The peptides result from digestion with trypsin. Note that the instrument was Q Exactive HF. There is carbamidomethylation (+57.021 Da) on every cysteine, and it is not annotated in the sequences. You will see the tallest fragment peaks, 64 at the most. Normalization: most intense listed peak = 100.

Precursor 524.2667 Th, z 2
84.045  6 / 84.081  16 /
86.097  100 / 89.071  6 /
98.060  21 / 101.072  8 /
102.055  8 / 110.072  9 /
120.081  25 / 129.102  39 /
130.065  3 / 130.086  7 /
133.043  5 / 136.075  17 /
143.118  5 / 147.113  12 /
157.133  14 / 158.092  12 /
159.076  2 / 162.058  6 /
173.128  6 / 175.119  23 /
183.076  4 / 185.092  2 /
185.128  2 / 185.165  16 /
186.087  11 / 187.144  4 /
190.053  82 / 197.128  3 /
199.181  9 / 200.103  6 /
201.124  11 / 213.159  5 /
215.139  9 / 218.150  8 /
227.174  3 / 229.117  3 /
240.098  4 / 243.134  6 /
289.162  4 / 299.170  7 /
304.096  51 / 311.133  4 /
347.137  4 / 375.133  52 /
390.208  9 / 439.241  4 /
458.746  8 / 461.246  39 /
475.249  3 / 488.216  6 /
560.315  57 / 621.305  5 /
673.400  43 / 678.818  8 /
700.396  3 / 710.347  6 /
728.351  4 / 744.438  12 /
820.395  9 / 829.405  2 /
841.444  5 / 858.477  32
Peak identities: 84.08 = K-NH3 immonium, 86.10 = L/I immonium, 129.10 = y1-H2O+, 130.09 = y1-NH3+, 147.11 = y1+, 157.13 = AL-CO internal, 158.09 = NA-CO internal, 162.06 = a1+, 185.13 = AL internal, 186.09 = NA internal, 190.05 = b1+, 199.18 = LI-CO internal, 227.17 = LI internal, 240.10 = b2-CH4SO+, 299.17 = NAL internal, 304.10 = b2+, 311.13 = b3-CH4SO+, 347.14 = a3+, 375.13 = b3+, 488.22 = b4+, 560.32 = y4+, 673.40 = y5+, 744.44 = y6+, 841.44 = y7-NH3+, 858.48 = y7+
Candidate sequences:
* [+42.0106]-M[+15.9949]NALIWNK (0.90)
Modifications: acetylation on the N-terminus and oxidation on M1
Chemical formula: C47H74N12O13S
Theoretical neutral mass: 1046.5219 Da
Matched intensity: 65%
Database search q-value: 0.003
Order not shown by the fragments: I5-N7